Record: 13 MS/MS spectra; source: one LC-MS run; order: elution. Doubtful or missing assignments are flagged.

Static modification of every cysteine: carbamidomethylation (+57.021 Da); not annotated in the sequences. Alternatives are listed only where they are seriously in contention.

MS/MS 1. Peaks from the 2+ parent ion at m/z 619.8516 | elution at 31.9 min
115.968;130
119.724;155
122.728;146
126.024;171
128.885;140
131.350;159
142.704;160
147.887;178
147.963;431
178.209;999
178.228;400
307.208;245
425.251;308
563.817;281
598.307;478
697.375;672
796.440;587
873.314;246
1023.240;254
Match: LSK[+114.0429]VVTANHR, probability 0.90
Source protein: GTPase-activating protein and VPS9 domain-containing protein 1 (GAPVD1, Q14C86)
Observed mass: 1237.689 Da
Peak assignments: 425.25 b3-H2O, 598.31 y5, 697.38 y6, 796.44 y7

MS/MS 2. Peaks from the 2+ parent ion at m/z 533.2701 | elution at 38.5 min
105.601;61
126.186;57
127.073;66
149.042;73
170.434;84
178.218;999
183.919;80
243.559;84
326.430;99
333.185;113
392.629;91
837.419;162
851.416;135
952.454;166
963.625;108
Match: LDDFK[+114.0429]SAR, probability 0.90
Source protein: RPA-related protein RADX (RADX, Q6NSI4)
Observed mass: 1064.526 Da
Peak assignments: 333.19 y3, 837.42 y6, 952.45 y7

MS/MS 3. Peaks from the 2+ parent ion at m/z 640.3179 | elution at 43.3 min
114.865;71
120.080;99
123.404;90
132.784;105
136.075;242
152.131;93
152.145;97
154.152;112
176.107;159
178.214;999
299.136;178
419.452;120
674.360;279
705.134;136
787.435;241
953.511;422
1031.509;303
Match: FTDELEQK[+114.0429]R, probability 0.90
Source protein: tRNA selenocysteine 1-associated protein 1 (TRNAU1AP, Q9NX07)
Observed mass: 1278.621 Da
Peak assignments: 120.08 imm. F, 674.36 y4, 787.44 y5, 1031.51 y7

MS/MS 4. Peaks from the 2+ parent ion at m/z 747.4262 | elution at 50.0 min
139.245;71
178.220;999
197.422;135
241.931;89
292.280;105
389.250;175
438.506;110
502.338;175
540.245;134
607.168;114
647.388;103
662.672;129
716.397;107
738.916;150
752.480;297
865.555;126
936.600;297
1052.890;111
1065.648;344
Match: GSGNLEAIHIIK[+114.0429]K, probability 0.90; or GSGNLEAIHIIKK[+114.0429], probability 0.05
Source protein: T-complex protein 1 subunit beta (CCT2, P78371)
Observed mass: 1492.838 Da
Peak assignments for the first candidate: 389.25 y2, 502.34 y3, 540.25 b6-H2O, 738.92 prec-NH3++, 752.48 y5, 865.56 y6, 936.60 y7, 1065.65 y8

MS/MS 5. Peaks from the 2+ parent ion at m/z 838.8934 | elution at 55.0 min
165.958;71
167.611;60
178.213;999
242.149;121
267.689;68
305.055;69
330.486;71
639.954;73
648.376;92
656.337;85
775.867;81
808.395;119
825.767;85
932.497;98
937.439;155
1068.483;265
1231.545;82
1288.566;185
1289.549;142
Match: IGAFGYMECSAK[+114.0429]TK, probability 0.95; or IGAFGYMECSAKTK[+114.0429], probability 0.05
Source protein: Transforming protein RhoA (RHOA, P61586)
Observed mass: 1675.772 Da
Peak assignments for the first candidate: 242.15 b3, 808.40 y6, 937.44 y7, 1068.48 y8, 1231.55 y9, 1288.57 y10

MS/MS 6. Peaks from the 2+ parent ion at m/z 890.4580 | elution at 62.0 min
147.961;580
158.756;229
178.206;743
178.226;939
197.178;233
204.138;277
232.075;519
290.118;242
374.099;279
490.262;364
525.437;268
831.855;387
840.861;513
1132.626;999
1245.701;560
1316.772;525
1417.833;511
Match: CAMTALSSK[+114.0429]LISQQK, probability 0.90
Source protein: T-complex protein 1 subunit eta (CCT7, Q99832)
Observed mass: 1778.901 Da
Peak assignments: 232.08 b2, 490.26 y4, 1132.63 y9, 1245.70 y10, 1316.77 y11

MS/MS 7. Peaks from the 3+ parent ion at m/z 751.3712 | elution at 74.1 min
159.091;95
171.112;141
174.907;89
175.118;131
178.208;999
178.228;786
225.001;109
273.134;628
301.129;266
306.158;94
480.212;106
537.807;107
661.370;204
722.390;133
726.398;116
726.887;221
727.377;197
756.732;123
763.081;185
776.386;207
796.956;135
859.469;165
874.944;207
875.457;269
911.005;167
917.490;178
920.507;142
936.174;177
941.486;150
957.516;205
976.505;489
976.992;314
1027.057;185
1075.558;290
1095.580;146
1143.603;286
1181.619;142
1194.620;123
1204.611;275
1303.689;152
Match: NWFGPSPYVEVTVDGQSK[+114.0429]K, probability 0.70; or NWFGPSPYVEVTVDGQSKK[+114.0429], probability 0.15
Source protein: E3 ubiquitin-protein ligase Itchy homolog (ITCH, Q96J02)
Observed mass: 2251.092 Da
Peak assignments for the first candidate: 159.09 imm. W, 273.13 a2, 301.13 b2, 661.37 y5, 776.39 y6, 875.46 y7, 976.51 y8, 1075.56 y9, 1204.61 y10, 1303.69 y11

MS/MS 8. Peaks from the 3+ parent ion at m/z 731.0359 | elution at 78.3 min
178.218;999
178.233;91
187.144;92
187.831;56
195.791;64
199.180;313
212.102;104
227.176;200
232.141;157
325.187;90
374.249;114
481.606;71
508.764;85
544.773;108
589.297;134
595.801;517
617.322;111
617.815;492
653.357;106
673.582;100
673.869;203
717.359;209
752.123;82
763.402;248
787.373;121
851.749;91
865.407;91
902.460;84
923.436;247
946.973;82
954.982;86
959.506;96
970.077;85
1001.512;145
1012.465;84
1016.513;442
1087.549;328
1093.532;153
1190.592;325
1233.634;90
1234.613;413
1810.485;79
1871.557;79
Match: AK[+114.0429]YFYITPGICPSLSTMK, probability 0.90
Source protein: PAX-interacting protein 1 (PAXIP1, Q6ZW49)
Observed mass: 2190.086 Da
Peak assignments: 595.80 y11++, 763.40 y7, 787.37 b5, 923.44 y8, 1001.51 b7, 1093.53 y10, 1190.59 y11

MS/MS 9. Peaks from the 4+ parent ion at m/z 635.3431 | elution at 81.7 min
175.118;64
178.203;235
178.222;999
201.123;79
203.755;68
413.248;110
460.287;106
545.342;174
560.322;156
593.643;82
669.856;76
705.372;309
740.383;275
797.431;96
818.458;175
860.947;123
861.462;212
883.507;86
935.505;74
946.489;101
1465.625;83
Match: K[+114.0429]GIFPEPERDPVIQICSLGLR, probability 0.90
Source protein: DNA polymerase delta catalytic subunit (POLD1, P28340)
Observed mass: 2537.343 Da
Peak assignments: 175.12 y1, 413.25 b3, 545.34 y5, 560.32 b4, 705.37 y6, 740.38 b12++, 818.46 y7, 860.95 b14++

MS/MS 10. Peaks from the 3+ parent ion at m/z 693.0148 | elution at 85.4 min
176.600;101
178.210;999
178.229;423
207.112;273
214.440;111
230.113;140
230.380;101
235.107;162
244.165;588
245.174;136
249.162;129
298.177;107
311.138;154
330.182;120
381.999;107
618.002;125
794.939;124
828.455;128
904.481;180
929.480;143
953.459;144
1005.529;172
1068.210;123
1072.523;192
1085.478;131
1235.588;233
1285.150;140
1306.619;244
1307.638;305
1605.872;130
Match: FSLYFLAYEDK[+114.0429]NDIPK, probability 0.90
Source protein: Lactoylglutathione lyase (GLO1, Q04760)
Observed mass: 2076.023 Da
Peak assignments: 207.11 a2, 235.11 b2, 244.17 y2, 330.18 b3-H2O, 828.46 y6, 1072.52 y8, 1235.59 y9, 1306.62 y10

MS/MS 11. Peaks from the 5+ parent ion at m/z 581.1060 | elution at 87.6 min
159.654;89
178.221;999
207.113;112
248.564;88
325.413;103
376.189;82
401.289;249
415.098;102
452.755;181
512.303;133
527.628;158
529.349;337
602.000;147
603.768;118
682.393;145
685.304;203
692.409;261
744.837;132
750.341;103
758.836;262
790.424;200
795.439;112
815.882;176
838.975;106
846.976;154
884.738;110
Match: LDDLFLESFEITDVK[+114.0429]PLKGDHLSR, probability 0.30; or LDDLFLESFEITDVKPLK[+114.0429]GDHLSR, probability 0.25
Observed mass: 2900.494 Da
Peak assignments for the first candidate: 512.30 y4, 682.39 y11++, 790.42 y13++, 846.98 y14++

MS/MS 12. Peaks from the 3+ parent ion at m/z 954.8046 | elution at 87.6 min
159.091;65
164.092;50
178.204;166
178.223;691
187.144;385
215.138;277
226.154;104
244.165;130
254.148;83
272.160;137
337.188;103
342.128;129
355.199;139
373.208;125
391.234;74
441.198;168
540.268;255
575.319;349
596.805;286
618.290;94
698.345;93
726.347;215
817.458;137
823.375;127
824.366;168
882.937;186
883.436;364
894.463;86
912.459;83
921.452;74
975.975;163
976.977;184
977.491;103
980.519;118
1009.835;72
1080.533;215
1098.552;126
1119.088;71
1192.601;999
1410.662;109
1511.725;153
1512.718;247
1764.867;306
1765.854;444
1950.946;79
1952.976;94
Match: TLGTPDEVVWPGVTSMPDYK[+114.0429]PSFPK, probability 0.99
Source protein: Cyclin-dependent kinase 2 (CDK2, P24941)
Observed mass: 2861.392 Da
Peak assignments: 159.09 imm. W, 187.14 a2, 215.14 b2, 226.15 y2-H2O, 244.17 y2, 254.15 b3-H2O, 272.16 b3, 342.13 internal-PDE, 355.20 b4-H2O, 373.21 b4, 391.23 y3, 441.20 internal-PDEV, 540.27 internal-PDEVV, 575.32 y5, 596.81 y9++, 618.29 internal-PDYK[+114.0429], 726.35 internal-PDEVVW, 817.46 y6, 882.94 y15++, 883.44 y15++ isotope, 894.46 b9-H2O, 912.46 b9, 975.98 y16++, 980.52 y7, 1080.53 b10-H2O, 1098.55 b10, 1192.60 y9, 1410.66 y11, 1511.73 y12, 1512.72 y12 isotope, 1764.87 y15, 1950.95 y16

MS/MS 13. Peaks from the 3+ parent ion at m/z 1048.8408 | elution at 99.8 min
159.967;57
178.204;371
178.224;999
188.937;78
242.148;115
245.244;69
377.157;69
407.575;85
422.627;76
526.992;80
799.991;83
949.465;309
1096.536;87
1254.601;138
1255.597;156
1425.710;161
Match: LQQELMTLMMSGDK[+114.0429]GISAFPESDNLFK, probability 0.60
Observed mass: 3143.501 Da
Peak assignments: 242.15 b2, 949.47 y8, 1096.54 y9, 1254.60 y11, 1255.60 y11 isotope

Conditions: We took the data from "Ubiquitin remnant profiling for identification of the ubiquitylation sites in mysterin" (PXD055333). Species sampled: Homo sapiens. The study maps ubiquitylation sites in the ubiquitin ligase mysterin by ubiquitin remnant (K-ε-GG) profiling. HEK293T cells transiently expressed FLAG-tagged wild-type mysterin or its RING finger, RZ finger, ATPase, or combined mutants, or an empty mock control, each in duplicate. Conditions of this sample: strain: HEK293T; material: cells; genotype: mysterin RZ finger mutant (H4509A) overexpression; extract: K-ε-GG ubiquitin remnant peptide enrichment. Digestion enzyme: trypsin. The instrument was Orbitrap Fusion Lumos, and the fragmentation method was HCD.